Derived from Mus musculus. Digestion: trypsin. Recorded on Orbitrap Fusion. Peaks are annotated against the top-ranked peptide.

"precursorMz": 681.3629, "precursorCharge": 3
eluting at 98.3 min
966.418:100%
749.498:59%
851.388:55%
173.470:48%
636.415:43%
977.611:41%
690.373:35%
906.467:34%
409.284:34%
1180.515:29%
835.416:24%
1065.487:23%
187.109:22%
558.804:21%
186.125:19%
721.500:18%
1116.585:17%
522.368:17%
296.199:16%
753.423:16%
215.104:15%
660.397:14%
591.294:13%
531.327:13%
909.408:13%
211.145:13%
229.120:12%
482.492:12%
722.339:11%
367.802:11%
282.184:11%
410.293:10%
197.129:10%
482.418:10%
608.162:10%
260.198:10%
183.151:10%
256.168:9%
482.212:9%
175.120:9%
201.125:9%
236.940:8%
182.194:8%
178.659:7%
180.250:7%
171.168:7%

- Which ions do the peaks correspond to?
  y2 +IK: 260.198
y6: 690.373
y7 +C(+58.01): 851.388
y8 +D: 966.418
y9 +V: 1065.487
y10 +D: 1180.515
b2 +LP: 211.145
b4 +VV: 409.284
b5 +I: 522.368
b7 +GG: 636.415
b8 +L: 749.498
b10 +LD: 977.611
a2: 183.151
a8: 721.500
internal DV-CO: 187.109
internal PV: 197.129
internal LD-CO: 201.125
internal DV: 215.104
internal LD: 229.120
internal PVV: 296.199

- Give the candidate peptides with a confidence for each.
  LPVVIGGLLDVDC(+58.01)SEDVIK
How sure: confident
Other candidates: none in contention

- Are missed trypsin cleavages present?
  None present.

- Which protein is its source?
  Clathrin heavy chain 1 (Cltc, Q68FD5), residues 812 to 830; number of other genes with the same peptide: 1.